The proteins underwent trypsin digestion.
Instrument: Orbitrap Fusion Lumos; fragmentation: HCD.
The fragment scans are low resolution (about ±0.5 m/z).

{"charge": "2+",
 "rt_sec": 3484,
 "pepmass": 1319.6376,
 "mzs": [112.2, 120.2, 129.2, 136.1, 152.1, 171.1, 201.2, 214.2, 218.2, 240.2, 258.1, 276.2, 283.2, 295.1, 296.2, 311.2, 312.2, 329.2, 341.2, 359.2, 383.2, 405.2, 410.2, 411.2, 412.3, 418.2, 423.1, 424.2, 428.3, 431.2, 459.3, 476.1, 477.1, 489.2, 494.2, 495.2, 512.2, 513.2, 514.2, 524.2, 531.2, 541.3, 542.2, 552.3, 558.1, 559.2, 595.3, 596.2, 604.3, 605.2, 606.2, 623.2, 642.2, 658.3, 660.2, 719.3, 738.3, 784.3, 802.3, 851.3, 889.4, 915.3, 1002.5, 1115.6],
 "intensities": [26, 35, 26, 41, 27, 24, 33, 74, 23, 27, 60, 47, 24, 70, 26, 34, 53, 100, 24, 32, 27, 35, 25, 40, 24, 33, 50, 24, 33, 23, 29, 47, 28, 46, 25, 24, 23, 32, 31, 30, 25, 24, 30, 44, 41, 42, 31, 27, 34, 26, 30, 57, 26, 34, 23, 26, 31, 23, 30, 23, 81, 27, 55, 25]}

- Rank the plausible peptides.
  FM(ox)QEAVPEGTGAM(ox)AAIIGLDDASIAK
Assignment confidence: 0.99

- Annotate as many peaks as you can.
  y1-H2O at 129.2, y2 at 218.2, b2 at 295.1, y4 at 418.2, b3 at 423.1, y5 at 489.2, a4 at 524.2, b4 at 552.3, y6 at 604.3, b5-NH3 at 606.2, b5 at 623.2, y7 at 719.3, y15++ at 738.3, b7-NH3 at 802.3, y9 at 889.4, y10 at 1002.5, y11 at 1115.6

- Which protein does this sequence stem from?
  Malonyl CoA-acyl carrier protein transacylase (fabD, P0AAI9), residues 120 to 145.